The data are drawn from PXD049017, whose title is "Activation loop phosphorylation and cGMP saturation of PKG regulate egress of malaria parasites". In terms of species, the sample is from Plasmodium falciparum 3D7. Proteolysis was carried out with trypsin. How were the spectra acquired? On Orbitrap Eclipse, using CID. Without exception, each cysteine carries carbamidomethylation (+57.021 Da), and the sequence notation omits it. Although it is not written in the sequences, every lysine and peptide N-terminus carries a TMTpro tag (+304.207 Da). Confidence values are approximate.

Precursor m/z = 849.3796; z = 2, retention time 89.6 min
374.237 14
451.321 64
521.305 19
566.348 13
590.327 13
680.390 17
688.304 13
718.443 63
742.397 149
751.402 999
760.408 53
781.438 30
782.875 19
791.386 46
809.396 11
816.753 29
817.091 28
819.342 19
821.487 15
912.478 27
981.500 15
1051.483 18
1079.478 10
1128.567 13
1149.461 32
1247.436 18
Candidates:
  S(+79.97)FS(+79.97)MTNDK (prob. 99%)
Modified residues: phosphorylation on S1 and phosphorylation on S3
Theoretical neutral mass: 1696.7430 Da
Share of listed intensity explained: 17%
Source protein: Diacylglycerol kinase (PF3D7_1471400, Q8IKC5)
Location: 81-88
Organism: Plasmodium falciparum
Residues whose order the peaks leave open: S1-F2
Interpreted peaks: 451.32: y1, 521.31: b2-H3PO4, 566.35: y2, 680.39: y3, 688.30: b3-H3PO4, 781.44: y4, 819.34: b4-H3PO4, 912.48: y5, 981.50: y6-H3PO4, 1079.48: y6, 1128.57: y7-H3PO4, 1149.46: b7-H3PO4, 1247.44: b7